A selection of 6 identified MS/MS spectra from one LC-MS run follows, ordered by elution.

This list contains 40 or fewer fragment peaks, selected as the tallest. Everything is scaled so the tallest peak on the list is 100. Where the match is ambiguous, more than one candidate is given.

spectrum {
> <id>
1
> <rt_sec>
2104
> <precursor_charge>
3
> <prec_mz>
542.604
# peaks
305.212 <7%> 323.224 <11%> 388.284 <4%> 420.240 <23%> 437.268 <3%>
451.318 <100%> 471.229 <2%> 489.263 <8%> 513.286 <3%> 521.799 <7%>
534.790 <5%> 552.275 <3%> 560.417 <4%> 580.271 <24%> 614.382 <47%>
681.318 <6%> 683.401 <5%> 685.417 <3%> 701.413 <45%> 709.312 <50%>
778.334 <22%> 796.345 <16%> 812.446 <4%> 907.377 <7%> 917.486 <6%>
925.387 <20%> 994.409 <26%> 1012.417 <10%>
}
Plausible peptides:
1. (tmtpro)-DC(cam)ESESYK(tmtpro) | 0.99
Chemical formula: C56[13C]14H110N12[15N]4O25S
Share of listed intensity explained: 90%
Ion assignments: 305.212 [whole tag], 420.240 [b1], 451.318 [y1], 552.275 [a2], 580.271 [b2], 614.382 [y2], 681.318 [a3], 683.401 [y3-H2O], 701.413 [y3], 709.312 [b3], 778.334 [b4-H2O], 796.345 [b4], 812.446 [y4-H2O], 907.377 [b5-H2O], 917.486 [y5], 925.387 [b5], 994.409 [b6-H2O], 1012.417 [b6]

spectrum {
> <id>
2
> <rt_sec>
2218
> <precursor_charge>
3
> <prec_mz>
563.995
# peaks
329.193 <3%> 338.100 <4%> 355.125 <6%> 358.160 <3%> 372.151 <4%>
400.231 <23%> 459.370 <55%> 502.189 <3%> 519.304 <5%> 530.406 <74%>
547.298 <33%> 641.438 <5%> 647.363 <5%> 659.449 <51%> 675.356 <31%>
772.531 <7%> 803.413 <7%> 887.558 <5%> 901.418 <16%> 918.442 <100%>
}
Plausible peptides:
1. (tmtpro)-LQILDAVSLEER | 0.85
Chemical formula: C68[13C]7H129N17[15N]2O24
Share of listed intensity explained: 44%
Ion assignments: 641.438 [b3-H2O], 659.449 [b3], 772.531 [b4], 803.413 [y7], 887.558 [b5], 901.418 [y8-NH3], 918.442 [y8]

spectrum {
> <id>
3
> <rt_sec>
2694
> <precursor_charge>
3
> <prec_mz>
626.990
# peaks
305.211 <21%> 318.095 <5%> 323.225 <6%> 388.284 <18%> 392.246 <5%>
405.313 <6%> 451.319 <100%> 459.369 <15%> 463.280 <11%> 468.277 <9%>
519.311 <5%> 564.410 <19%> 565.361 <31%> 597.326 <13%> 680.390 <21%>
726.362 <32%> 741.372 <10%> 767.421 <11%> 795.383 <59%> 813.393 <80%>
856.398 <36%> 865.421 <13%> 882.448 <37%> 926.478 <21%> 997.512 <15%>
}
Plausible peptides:
1. (tmtpro)-YEESLADSDNK(tmtpro) | 0.99
Chemical formula: C68[13C]14H129N15[15N]4O30
Share of listed intensity explained: 75%
Ion assignments: 318.095 [internal-DSD], 451.319 [y1], 468.277 [b1], 565.361 [y2], 597.326 [b2], 680.390 [y3], 726.362 [b3], 767.421 [y4], 795.383 [b4-H2O], 813.393 [b4], 865.421 [y5-NH3], 882.448 [y5], 926.478 [b5], 997.512 [b6]

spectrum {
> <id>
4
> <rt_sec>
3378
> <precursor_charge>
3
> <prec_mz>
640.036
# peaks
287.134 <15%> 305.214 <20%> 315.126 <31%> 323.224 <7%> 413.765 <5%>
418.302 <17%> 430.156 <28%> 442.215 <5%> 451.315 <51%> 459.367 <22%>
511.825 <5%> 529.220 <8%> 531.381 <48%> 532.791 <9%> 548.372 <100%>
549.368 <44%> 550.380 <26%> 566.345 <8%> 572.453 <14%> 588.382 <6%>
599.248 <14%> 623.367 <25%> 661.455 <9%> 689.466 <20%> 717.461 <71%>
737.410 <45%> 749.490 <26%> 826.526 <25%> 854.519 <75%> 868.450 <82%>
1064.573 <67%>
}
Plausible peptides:
1. (tmtpro)-LLWHPVMNGDK(tmtpro) | 0.99
Chemical formula: C76[13C]14H142N18[15N]4O21S
Share of listed intensity explained: 61%
Ion assignments: 305.214 [whole tag], 418.302 [b1], 451.315 [y1], 531.381 [b2], 532.791 [y7^2], 566.345 [y2], 623.367 [y3], 689.466 [a3], 717.461 [b3], 737.410 [y4], 826.526 [a4], 854.519 [b4], 868.450 [y5], 1064.573 [y7]

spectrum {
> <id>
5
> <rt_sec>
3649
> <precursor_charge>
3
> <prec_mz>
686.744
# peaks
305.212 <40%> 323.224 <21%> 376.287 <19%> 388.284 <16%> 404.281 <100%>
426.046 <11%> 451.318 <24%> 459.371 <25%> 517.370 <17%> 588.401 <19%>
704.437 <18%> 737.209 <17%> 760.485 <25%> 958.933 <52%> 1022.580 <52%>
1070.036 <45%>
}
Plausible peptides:
1. (tmtpro)-VLATAFDTTLGGRK(tmtpro) | 0.90
Chemical formula: C80[13C]14H158N20[15N]4O26
Share of listed intensity explained: 62%
Ion assignments: 305.212 [whole tag], 376.287 [a1], 404.281 [b1], 451.318 [y1], 517.370 [b2], 588.401 [b3], 704.437 [y4-NH3], 760.485 [b5], 1022.580 [b7]

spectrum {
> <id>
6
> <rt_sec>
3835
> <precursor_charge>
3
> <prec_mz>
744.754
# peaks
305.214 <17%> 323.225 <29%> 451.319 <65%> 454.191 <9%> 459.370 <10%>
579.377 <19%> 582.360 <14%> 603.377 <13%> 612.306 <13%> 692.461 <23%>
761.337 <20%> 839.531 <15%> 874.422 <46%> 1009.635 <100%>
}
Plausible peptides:
1. (tmtpro)-ANIMRMSDGLFLQK(tmtpro) | 0.90
Chemical formula: C86[13C]14H168N22[15N]4O26S2
Share of listed intensity explained: 67%
Ion assignments: 305.214 [whole tag], 451.319 [y1], 579.377 [y2], 603.377 [b3], 612.306 [b8^2], 692.461 [y3], 839.531 [y4], 1009.635 [y6]

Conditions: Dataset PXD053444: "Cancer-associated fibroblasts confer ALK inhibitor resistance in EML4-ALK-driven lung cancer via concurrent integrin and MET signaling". Sample from Homo sapiens. Recorded for this sample: run type: fraction series; extract: whole proteome (no phospho-enrichment); tmt channels: vehicle (DMSO) or ALK inhibitor (AL1), monoculture or coculture with fibroblasts, 4 replicates each; fraction: 05. The sample was digested using trypsin. MS used: Q Exactive.